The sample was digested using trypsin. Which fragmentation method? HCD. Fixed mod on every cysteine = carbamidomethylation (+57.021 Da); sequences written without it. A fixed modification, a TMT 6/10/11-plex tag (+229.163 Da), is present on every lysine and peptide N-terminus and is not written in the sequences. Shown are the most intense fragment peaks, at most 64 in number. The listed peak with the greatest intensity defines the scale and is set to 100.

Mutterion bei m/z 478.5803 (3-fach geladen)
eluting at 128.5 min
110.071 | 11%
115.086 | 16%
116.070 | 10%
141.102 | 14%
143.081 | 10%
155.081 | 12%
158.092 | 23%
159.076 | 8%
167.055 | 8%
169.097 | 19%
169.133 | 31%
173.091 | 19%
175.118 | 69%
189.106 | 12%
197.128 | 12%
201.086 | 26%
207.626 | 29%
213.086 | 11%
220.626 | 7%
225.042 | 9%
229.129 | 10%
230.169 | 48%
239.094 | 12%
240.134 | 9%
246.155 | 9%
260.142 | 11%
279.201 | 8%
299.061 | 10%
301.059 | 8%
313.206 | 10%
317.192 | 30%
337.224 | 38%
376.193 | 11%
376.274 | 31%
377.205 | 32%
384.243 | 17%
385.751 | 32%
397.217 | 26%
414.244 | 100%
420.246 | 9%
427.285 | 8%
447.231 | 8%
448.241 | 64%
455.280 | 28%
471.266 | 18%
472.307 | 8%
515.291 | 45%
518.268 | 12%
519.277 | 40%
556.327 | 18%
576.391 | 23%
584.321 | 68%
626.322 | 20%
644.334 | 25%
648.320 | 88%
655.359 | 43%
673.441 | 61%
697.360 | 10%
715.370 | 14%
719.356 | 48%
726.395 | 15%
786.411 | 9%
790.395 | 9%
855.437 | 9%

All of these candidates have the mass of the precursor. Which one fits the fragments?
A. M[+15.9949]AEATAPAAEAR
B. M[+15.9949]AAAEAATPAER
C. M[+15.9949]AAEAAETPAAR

C
b and y ions matched to peaks: 6 for A, 8 for B and 15 for C.

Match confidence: almost certain, 99%
Fragment ions: 115.086 [internal AA-CO], 141.102 [internal PA-CO], 143.081 [internal AA], 158.092 [y1-NH3+], 169.097 [internal PA], 173.091 [internal AE-CO], 175.118 [y1+], 201.086 [internal AE], 207.626 [y4++], 229.129 [y2-NH3+], 230.169 [cleaved tag], 240.134 [internal PAA], 246.155 [y2+], 317.192 [y3+], 377.205 [b1+], 384.243 [b2-CH4SO+], 397.217 [y4-NH3+], 414.244 [y4+], 420.246 [a2+], 448.241 [b2+], 455.280 [b3-CH4SO+], 515.291 [y5+], 519.277 [b3+], 584.321 [b4-CH4SO+], 626.322 [y6-H2O+], 644.334 [y6+], 648.320 [b4+], 655.359 [b5-CH4SO+], 697.360 [y7-H2O+], 715.370 [y7+], 719.356 [b5+], 726.395 [b6-CH4SO+], 786.411 [y8+], 790.395 [b6+], 855.437 [b7-CH4SO+]